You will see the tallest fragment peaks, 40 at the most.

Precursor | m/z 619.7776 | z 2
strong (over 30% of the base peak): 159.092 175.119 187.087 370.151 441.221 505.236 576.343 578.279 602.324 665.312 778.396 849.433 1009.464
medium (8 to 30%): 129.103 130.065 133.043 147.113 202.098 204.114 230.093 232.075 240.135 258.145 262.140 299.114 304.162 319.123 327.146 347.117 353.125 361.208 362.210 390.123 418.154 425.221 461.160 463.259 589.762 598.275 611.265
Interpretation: (+43.01)-WC(+57.02)ALSHHER - probable
Formula: C52H75N19O15S
Mass error: -0.3 ppm
Share of listed intensity explained: 62%
Bond coverage: 8 of 8
Source protein: Serotransferrin (TF, P02787)
Position in protein: 363-371
Organism: Homo sapiens
Order taken from the database: none
Peak labels: 133.04 (immonium C(cam)), 159.09 (immonium W), 175.12 (y1), 202.10 (a1), 230.09 (b1), 232.08 (internal-C(+57.02)A), 304.16 (y2), 390.12 (b2), 425.22 (y7^2+), 441.22 (y3), 461.16 (b3), 505.24 (y8^2+), 578.28 (y4), 611.27 (p-17^2+), 665.31 (y5), 778.40 (y6), 849.43 (y7), 1009.46 (y8)

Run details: Sample: Homo sapiens. Experimental condition: material: serum; clinical group: HLA-conferred type 1 diabetes risk; time: time of delivery. The proteins were cleaved with trypsin. The instrument was Q Exactive HF, and the fragmentation method was HCD.